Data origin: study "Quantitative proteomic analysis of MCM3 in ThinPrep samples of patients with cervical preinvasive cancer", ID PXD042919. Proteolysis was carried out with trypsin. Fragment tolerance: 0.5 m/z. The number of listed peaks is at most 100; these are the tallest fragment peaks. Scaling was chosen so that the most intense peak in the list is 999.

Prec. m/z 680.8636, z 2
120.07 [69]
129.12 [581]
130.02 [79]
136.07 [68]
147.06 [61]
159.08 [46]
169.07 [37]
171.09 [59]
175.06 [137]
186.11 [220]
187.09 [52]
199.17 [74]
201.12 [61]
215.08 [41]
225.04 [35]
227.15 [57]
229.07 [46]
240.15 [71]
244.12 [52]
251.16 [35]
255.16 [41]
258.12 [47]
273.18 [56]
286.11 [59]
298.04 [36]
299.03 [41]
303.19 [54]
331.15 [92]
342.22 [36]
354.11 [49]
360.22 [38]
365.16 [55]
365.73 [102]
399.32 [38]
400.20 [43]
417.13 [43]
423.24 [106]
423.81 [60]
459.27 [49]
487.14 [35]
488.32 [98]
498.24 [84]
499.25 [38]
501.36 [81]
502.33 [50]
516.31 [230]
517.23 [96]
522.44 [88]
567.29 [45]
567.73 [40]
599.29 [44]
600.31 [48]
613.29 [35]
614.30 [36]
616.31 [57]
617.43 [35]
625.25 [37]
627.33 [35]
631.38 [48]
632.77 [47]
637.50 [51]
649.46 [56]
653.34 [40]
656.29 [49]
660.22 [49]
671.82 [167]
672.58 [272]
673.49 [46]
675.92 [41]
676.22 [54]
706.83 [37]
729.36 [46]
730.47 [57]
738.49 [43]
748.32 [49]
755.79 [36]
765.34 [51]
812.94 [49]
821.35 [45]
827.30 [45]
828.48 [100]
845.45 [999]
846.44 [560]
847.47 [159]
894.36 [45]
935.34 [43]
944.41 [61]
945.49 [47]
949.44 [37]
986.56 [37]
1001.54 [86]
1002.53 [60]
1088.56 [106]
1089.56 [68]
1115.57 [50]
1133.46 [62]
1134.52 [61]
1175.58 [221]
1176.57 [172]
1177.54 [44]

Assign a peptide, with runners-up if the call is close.
  GKSSGVPPEVFTR (very strong)

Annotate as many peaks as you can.
845.45 [y7], 846.44 [y7 isotope], 516.31 [b6], 1175.58 [y11], 186.11 [b2], 1176.57 [y11 isotope], 671.82 [prec-H2O++], 175.06 [y1], 1088.56 [y10], 423.24 [y3], 365.73 [y6-H2O++], 828.48 [y7-NH3], 488.32 [a6], 517.23 [b6 isotope], 522.44 [y4], 1001.54 [y9], 498.24 [b6-H2O], 501.36 [y9++], 120.07 [imm. F], 1089.56 [y10 isotope], 1002.53 [y9 isotope], 730.47 [y6-H2O], 273.18 [b3], 748.32 [y6], 258.12 [y2-H2O], 821.35 [b9-H2O], 417.13 [b5], 400.20 [b5-NH3], 255.16 [b3-H2O], 360.22 [b4], 169.07 [b2-NH3], 342.22 [b4-H2O], 613.29 [b7]

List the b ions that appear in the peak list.
b2, b3, b4, b5, b6 and b7.